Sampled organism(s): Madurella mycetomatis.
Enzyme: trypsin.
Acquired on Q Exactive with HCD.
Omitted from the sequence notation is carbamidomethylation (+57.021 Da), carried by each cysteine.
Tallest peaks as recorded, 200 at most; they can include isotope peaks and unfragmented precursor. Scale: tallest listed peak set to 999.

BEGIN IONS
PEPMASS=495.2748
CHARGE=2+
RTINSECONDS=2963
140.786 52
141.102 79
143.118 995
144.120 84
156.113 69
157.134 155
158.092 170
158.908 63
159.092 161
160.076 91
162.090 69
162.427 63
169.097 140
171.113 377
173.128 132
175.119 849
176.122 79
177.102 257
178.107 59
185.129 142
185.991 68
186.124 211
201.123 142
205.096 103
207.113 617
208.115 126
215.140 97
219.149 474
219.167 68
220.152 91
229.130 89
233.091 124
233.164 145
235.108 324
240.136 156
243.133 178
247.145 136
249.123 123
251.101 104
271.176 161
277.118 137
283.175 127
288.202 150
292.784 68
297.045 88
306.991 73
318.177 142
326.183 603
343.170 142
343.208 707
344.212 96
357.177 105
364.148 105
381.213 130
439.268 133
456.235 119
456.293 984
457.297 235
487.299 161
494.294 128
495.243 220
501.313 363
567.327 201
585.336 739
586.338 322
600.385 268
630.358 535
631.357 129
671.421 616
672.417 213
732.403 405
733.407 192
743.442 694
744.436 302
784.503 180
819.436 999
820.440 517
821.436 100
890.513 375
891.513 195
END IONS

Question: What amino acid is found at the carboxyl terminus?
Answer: Arginine [R].

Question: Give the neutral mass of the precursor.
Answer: In daltons, 988.535, from (m/z − 1.00728) × 2.

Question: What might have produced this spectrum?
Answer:
1. GLSFELPAR (prob. 99%)

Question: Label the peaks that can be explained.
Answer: 175.119: y1, 343.208: y3, 456.293: y4, 585.336: y5, 732.403: y6, 819.436: y7, 171.113: b2, 158.092: y1-17, 229.130: y2-17, 326.183: y3-17, 439.268: y4-17, 567.327: y5-18, 240.136: b3-18, 143.118: a2, 141.102: internal-PA-28, 169.097: internal-PA, 173.128: internal-LS-28, 201.123: internal-LS, 207.113: internal-SF-28, 215.140: internal-EL-28, 235.108: internal-SF, 243.133: internal-EL, 249.123: internal-FE-28, 277.118: internal-FE, 364.148: internal-SFE, 144.120: a2+i, 176.122: y1+i, 208.115: internal-SF-28+i, 344.212: y3+i, 457.297: y4+i, 586.338: y5+i, 733.407: y6+i, 820.440: y7+i, 821.436: y7+2i